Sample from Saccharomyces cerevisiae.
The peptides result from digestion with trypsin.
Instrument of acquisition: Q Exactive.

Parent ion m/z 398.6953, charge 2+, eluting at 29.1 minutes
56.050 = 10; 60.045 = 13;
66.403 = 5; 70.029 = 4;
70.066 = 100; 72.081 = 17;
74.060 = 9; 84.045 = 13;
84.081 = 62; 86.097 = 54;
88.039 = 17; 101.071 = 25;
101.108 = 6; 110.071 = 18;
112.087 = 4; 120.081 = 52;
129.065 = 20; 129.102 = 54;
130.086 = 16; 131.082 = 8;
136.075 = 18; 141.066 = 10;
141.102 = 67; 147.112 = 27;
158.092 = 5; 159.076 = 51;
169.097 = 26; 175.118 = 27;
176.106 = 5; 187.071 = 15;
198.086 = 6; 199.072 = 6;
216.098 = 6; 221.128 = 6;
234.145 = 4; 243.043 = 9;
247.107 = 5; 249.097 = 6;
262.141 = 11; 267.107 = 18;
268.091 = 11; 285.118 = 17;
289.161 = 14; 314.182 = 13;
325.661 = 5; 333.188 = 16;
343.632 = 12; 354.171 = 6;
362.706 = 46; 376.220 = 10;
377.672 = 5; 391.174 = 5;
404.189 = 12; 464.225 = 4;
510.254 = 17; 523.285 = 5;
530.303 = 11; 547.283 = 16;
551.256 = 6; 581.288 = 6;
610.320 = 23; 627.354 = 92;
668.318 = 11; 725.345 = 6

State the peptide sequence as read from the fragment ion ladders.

The precursor at m/z 398.6953 with charge 2+ has a neutral mass of 795.376 Da.

y ions in order from the C-terminus, measured from water plus a proton (19.018):
y1 147.112: +128.094 = K
y2 262.141: +115.029 = D
y4 510.254: +248.113 = maybe F + T; order not shown
y5 581.288: +71.034 = A
y6 668.318: +87.030 = S
y7 725.345: +57.027 = G
Last y -> MH+ (whole peptide): 71.04 = A

b ladder as read from the N-terminus, with a proton (1.007) as the base:
b(n) 129.065: +128.058 = maybe Q, or A + G; order not shown
b(n) 216.098: +87.033 = S

What the steps support is AGSA[gap 248.113]DK; they leave the rest open.

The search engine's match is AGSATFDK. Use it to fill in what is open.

- TF: calculated 248.116, observed 248.113
Whole peptide: calculated 795.376 Da, measured 795.376.

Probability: 99%
Fragment annotation:
147.11,y1
262.14,y2
510.25,y4
581.29,y5
668.32,y6
725.35,y7
129.07,b2
216.10,b3
129.10,y1-18
130.09,y1-17
325.66,y6-18^2
354.17,y7-18^2
198.09,b3-18
101.07,a2
60.05,immonium S
74.06,immonium T
84.08,immonium K-17
88.04,immonium D
101.11,immonium K
120.08,immonium F